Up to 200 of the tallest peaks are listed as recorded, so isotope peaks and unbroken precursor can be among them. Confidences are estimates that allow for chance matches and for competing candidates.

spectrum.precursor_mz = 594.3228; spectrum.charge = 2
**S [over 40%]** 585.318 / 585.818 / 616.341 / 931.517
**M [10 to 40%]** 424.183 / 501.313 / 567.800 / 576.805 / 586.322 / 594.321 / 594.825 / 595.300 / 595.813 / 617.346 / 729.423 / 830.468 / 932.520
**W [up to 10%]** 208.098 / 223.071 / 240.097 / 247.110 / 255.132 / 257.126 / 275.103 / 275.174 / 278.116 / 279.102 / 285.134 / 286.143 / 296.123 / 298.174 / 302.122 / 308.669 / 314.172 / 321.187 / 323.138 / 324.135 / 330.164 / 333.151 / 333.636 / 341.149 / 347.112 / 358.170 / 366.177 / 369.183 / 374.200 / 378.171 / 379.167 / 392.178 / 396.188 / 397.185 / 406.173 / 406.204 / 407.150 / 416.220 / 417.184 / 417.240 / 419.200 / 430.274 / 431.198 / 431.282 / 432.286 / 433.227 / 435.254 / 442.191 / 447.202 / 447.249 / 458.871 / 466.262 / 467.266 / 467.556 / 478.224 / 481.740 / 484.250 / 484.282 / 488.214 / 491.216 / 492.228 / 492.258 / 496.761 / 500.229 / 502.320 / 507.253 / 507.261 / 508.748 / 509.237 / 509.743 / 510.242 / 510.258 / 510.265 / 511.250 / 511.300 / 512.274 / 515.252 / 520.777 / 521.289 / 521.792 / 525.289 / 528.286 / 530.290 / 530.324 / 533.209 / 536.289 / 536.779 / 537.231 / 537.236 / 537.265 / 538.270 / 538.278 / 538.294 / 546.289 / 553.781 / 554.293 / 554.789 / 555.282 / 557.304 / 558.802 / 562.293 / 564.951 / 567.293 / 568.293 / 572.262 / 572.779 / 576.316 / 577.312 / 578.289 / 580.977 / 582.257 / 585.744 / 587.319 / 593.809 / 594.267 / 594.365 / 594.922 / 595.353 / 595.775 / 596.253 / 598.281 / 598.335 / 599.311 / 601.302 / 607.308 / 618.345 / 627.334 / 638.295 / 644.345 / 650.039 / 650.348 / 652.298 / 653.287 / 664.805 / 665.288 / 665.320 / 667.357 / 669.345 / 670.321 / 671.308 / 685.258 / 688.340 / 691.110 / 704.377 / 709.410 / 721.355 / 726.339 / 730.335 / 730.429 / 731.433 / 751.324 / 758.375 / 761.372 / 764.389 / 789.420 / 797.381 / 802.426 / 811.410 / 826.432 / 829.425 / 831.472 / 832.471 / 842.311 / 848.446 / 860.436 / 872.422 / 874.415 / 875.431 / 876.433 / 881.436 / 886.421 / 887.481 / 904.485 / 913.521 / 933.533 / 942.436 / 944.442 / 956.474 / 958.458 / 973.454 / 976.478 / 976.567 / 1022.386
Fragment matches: 430.27 y4 | 501.31 y5 +A | 616.34 y6 +D | 308.67 y6²⁺ | 729.42 y7 +L | 830.47 y8 +T | 931.52 y9 +T | 466.26 y9²⁺ | 530.29 y10²⁺ +Q | 257.13 b2 +QQ | 358.17 b3 +T | 758.38 b7 | 484.28 y5-NH3 | 598.34 y6-H2O | 599.31 y6-NH3 | 521.29 y10-H2O²⁺ | 240.10 b2-NH3 | 341.15 b3-NH3 | 442.19 b4-NH3 | 554.29 b5-H2O | 555.28 b5-NH3 | 797.38 b8-H2O | 585.32 precursor-H2O²⁺ | 594.32 precursor²⁺ | 330.16 internal TLD | 431.28 y4 iso1 | 502.32 y5 iso1 | 521.79 y10-H2O²⁺ iso1 | 585.82 precursor-H2O²⁺ iso1 | 586.32 precursor-H2O²⁺ iso2 | 594.83 precursor²⁺ iso1 | 617.35 y6 iso1 | 618.35 y6 iso2 | 730.43 y7 iso1 | 731.43 y7 iso2 | 831.47 y8 iso1 | 832.47 y8 iso2 | 932.52 y9 iso1
Proposed peptides:
1) QQTTLDAGVVR, 0.99
Modified residues: none; Mass error: +0.4 ppm; Intensity explained: 54%; Backbone bonds with an ion: 7 of 10; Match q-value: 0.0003; Precursor neutral mass: 1186.631 Da; Order not fixed by the main ion series: G8-R11

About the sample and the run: Taxon: Phocaeicola dorei CL02T00C15. Recorded for this sample: strain: CL02T00C15; medium: SAB+ broth. Digestion of the proteins employed trypsin. Instrument = timsTOF Pro.